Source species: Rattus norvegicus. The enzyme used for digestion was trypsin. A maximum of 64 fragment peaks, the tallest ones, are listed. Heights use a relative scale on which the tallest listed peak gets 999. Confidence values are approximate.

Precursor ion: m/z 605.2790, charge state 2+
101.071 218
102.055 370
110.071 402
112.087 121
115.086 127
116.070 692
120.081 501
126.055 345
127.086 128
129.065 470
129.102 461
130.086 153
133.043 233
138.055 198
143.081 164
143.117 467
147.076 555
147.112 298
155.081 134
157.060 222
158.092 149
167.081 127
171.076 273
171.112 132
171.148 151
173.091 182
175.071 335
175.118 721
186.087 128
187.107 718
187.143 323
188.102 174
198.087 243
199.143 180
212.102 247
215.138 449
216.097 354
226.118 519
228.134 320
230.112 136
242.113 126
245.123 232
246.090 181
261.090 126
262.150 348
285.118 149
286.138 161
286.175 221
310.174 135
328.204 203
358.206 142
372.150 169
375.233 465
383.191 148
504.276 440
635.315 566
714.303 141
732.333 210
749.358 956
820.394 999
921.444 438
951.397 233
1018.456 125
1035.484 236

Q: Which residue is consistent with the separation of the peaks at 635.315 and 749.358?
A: It works out to 114.043, which fits asparagine (N) (residue mass 114.043).

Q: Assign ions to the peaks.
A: {"820.394": "y7", "749.358": "y6", "175.118": "y1", "635.315": "y5", "147.076": "a2", "375.233": "y3", "504.276": "y4", "921.444": "y8", "102.055": "imm(E)", "262.150": "y2", "175.071": "b2", "1035.484": "y9", "245.123": "y2-NH3", "157.060": "b2-H2O", "732.333": "y6-NH3", "372.150": "b4-H2O", "158.092": "y1-NH3", "358.206": "y3-NH3", "1018.456": "y9-NH3", "112.087": "imm(R-NH3)"}

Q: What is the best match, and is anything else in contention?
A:
* SSNTANMELSR, probability 0.99

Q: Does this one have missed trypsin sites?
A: Count: 0.

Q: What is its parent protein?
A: Ig-like domain-containing protein (ENSRNOG00000064490, A0A8I6AP43), residues 75 to 85.